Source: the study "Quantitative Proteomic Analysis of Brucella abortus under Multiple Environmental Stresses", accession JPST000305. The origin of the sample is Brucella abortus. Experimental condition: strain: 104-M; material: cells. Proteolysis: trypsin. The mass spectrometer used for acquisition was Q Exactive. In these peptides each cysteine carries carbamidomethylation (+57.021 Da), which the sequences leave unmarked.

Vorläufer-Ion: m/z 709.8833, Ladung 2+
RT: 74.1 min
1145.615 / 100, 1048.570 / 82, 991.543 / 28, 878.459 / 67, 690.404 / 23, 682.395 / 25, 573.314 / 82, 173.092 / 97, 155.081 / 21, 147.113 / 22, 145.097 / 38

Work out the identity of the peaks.
ion	m/z
y1	147.113
y5	690.404
y7	878.459
y8	991.543
y9	1048.570
y10	1145.615
y10^2+	573.314
b2	173.092
b2-H2O	155.081
a2	145.097

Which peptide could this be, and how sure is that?
TATPGLGMLLWMK 99%